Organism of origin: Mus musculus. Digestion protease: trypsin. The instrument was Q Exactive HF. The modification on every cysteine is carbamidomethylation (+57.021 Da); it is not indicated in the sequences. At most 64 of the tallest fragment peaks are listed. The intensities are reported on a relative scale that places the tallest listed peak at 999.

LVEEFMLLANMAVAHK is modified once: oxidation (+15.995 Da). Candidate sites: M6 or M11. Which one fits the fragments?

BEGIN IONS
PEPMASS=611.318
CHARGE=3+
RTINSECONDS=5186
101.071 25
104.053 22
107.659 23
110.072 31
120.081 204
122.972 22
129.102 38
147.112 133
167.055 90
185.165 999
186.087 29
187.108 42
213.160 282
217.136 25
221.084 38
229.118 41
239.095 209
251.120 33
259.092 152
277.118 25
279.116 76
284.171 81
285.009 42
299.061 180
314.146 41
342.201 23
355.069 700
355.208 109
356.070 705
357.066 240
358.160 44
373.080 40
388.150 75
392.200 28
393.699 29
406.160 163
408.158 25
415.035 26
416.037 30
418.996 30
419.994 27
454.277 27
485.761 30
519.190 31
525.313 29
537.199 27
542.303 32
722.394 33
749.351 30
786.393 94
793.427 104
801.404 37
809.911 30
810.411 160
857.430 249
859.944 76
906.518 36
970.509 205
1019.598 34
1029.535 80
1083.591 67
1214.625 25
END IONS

The site is M11, and the peptide is written LVEEFMLLANM(ox)AVAHK. y_7 at 786.393, y_8 at 857.430 and y_9 at 970.509 will fit M11 but will not fit M6.

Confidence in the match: 99%
Peak annotations:
* 185.17 = a_2
* 213.16 = b_2
* 857.43 = y_8
* 970.51 = y_9
* 120.08 = F immonium
* 406.16 = int. EEF
* 259.09 = int. EE
* 147.11 = y_1
* 355.21 = y_3
* 793.43 = y_8-CH4SO
* 786.39 = y_7
* 284.17 = y_2
* 859.94 = y_15²⁺
* 279.12 = int. FM
* 388.15 = int. EEF-H2O
* 1083.59 = y_10
* 358.16 = int. VEE
* 229.12 = int. VE
* 129.10 = y_1-H2O
* 801.40 = y_14-H2O²⁺
* 906.52 = y_9-CH4SO
* 1019.60 = y_10-CH4SO
* 722.39 = y_7-CH4SO
* 251.12 = int. FM-CO
* 542.30 = y_10²⁺
* 110.07 = H immonium
* 485.76 = y_9²⁺
* 749.35 = b_6
* 186.09 = int. AN
* 525.31 = y_5
* 393.70 = y_7²⁺
* 392.20 = int. FML
* 537.20 = int. EEFM
* 454.28 = y_4
* 1214.63 = y_11
* 277.12 = int. EF
* 408.16 = int. EFM
* 342.20 = b_3
* 104.05 = M immonium